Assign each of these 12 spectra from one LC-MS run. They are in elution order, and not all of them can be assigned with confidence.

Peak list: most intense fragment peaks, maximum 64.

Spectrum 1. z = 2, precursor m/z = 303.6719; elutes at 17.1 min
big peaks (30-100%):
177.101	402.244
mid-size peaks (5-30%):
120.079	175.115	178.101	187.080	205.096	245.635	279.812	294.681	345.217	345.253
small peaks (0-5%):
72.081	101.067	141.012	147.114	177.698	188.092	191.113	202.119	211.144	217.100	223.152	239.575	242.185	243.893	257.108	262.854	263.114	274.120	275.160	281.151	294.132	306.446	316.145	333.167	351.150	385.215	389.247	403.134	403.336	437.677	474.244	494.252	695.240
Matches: unidentified

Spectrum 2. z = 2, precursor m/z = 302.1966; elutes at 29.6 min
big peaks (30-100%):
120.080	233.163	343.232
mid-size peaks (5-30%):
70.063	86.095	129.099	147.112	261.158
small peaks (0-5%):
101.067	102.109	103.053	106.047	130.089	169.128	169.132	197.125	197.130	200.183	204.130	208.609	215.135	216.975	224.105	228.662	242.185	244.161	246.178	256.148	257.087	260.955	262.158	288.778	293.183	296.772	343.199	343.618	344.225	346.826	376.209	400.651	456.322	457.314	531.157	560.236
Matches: no peptide assigned

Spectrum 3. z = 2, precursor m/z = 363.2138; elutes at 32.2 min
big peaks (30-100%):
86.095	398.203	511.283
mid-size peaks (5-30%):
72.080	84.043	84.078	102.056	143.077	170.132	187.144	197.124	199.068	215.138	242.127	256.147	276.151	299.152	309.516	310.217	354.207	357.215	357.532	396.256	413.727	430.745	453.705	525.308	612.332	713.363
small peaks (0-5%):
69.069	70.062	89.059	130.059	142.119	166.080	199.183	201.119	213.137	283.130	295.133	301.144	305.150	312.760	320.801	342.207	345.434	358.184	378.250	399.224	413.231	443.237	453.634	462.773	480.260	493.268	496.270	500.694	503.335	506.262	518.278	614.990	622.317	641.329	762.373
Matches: no peptide assigned

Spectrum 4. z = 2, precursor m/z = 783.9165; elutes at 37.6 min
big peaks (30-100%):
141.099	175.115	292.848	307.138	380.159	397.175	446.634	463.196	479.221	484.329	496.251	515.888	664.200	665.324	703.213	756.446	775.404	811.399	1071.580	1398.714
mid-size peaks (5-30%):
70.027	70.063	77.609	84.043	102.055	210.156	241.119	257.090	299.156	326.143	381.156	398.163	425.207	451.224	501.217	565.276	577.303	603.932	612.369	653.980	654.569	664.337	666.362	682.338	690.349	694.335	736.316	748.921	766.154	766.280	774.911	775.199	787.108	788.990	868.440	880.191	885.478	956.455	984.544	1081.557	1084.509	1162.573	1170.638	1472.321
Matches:
#1 APNNVSVEGSQPVIR [99%]
Elemental formula: C66H111N21O23
Matched intensity: 48%
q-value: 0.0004
Stretches of unproven order: A1-P2, G9-Q11, P12-R15
Peak annotations:
- y4, 484.329
- y7, 756.446
- y8, 885.478
- y9, 984.544
- y10, 1071.580
- y11, 1170.638
- y13, 1398.714
- b4, 397.175
- b5, 496.251
- b7, 682.338
- b8, 811.399
- y8-17, 868.440
- y11-17(2+), 577.303
- b4-17, 380.159
- b5-17, 479.221
- b6-18, 565.276
- b7-18, 664.337
- b7-17, 665.324
- p-18(2+), 774.911
- p-17(2+), 775.404
- internal PNN, 326.143
- Imm-P, 70.063
- Imm-E-18, 84.043
- Imm-E, 102.055

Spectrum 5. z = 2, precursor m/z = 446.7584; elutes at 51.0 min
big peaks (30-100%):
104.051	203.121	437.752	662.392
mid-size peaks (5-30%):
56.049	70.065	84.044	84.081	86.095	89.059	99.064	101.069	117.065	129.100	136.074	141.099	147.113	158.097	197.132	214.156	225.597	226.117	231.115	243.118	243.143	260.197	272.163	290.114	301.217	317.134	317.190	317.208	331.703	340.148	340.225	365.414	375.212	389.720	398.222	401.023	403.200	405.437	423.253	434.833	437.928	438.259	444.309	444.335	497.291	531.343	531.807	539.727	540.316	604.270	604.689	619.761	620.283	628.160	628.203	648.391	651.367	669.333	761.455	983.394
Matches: no reliable match

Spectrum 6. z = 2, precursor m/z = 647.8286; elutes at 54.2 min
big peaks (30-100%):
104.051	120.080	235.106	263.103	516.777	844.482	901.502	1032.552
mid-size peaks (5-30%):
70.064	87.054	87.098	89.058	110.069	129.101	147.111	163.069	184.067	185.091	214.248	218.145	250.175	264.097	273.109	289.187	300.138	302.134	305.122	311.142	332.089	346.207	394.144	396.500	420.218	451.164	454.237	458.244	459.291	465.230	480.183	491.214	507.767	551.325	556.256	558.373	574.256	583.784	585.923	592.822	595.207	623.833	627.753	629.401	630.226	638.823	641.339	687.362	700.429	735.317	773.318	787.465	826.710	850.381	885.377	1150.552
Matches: unidentified

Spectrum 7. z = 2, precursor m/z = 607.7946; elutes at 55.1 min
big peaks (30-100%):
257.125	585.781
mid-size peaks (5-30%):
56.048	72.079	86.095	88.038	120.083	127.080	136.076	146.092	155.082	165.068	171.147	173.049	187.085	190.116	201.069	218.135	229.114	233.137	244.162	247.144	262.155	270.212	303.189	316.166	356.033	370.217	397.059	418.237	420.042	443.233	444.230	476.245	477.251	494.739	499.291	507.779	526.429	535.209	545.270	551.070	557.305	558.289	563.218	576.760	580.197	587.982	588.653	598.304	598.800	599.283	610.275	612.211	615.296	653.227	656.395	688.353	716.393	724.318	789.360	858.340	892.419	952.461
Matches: none found

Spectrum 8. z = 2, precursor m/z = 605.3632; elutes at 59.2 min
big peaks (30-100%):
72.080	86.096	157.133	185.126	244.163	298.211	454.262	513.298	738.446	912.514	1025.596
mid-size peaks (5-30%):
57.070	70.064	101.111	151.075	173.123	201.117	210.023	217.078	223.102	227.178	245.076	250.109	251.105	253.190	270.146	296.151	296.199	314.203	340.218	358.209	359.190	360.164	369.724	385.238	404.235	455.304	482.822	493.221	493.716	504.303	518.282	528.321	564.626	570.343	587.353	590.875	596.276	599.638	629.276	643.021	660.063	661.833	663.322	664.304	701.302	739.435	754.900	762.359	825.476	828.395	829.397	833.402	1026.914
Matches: not identified

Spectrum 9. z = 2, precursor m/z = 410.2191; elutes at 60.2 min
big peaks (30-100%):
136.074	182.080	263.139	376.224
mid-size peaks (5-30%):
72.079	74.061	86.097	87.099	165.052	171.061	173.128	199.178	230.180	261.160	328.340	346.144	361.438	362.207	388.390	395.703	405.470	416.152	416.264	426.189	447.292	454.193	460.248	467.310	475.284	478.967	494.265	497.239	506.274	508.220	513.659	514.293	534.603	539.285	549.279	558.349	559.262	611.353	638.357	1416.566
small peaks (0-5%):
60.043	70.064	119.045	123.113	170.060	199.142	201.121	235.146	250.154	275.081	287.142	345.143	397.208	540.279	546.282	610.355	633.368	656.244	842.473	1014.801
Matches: unidentified

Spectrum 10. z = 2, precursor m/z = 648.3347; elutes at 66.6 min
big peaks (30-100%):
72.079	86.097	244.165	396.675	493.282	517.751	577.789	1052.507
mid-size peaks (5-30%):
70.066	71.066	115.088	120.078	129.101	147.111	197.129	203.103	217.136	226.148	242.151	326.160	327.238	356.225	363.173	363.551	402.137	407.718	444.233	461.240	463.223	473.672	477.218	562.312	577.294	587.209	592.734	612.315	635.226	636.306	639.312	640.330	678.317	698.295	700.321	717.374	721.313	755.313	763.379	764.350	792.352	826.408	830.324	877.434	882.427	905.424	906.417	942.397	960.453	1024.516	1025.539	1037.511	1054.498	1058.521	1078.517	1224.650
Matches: no reliable match

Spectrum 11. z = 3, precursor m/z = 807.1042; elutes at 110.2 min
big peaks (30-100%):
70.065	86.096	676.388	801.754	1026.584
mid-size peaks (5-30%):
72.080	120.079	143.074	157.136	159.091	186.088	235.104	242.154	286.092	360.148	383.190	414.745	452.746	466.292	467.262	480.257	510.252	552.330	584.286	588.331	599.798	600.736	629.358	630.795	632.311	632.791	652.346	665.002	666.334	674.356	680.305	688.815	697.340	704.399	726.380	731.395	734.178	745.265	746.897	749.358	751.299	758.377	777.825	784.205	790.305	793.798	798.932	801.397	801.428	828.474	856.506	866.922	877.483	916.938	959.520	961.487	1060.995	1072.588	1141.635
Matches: not identified

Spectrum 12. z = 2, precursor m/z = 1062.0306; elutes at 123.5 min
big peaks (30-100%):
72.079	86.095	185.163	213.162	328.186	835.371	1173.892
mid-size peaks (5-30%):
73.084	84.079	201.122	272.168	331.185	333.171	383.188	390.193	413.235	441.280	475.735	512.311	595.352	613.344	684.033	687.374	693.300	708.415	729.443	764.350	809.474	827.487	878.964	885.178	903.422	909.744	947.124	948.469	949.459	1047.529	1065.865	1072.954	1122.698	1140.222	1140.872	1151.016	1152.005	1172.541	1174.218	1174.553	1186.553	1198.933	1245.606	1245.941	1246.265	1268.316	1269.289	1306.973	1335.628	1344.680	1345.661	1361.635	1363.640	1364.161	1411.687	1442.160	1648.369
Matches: not identified

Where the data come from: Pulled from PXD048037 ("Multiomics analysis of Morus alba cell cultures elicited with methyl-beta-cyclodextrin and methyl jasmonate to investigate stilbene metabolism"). This sample is of Morus alba origin. Sample conditions: material: suspension culture cells; extract: total protein, phenol extraction, tryptic digest; treatment: control (unelicited); time: 24 h. Protease: trypsin. The fragmentation method was CID, and the measurements were made on 6550 iFunnel Q-TOF LC/MS.